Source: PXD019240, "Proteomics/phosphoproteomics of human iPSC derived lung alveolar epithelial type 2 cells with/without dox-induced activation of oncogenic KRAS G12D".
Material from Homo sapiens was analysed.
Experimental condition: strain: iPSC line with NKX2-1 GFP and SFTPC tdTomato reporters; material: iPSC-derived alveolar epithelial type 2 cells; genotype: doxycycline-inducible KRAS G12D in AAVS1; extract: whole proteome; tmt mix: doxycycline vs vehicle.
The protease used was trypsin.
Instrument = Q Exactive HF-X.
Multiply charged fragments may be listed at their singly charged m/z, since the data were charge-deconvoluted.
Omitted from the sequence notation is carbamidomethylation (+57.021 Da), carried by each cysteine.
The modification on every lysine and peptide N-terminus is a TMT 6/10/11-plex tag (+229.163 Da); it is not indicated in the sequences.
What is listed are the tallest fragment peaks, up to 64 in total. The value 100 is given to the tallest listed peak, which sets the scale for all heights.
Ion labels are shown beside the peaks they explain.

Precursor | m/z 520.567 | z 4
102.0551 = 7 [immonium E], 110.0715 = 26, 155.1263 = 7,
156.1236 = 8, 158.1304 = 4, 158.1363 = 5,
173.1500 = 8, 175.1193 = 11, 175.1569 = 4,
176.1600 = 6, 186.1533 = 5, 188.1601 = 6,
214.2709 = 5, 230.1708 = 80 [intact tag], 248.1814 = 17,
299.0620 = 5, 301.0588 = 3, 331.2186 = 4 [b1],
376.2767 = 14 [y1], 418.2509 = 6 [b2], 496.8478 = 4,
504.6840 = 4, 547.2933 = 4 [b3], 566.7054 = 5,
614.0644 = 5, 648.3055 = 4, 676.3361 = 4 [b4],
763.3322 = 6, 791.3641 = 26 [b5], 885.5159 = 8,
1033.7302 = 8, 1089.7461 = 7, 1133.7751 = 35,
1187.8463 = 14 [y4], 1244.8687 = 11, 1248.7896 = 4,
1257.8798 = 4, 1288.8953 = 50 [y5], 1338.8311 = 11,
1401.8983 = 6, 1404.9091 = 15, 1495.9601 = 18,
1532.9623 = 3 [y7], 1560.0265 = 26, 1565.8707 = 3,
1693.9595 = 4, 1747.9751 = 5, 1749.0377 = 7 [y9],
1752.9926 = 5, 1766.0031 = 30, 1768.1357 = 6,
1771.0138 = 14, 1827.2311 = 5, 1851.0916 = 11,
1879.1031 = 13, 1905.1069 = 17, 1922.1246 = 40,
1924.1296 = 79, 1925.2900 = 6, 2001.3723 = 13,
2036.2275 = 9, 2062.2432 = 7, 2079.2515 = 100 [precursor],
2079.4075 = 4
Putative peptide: TSEEDTPKKK, 0.90
Modified residues: only the fixed ones; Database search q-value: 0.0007; Protein match: Inhibitor of growth protein 5 (ING5, Q8WYH8); Location: 147-156; Stretches of unproven order: P7-K9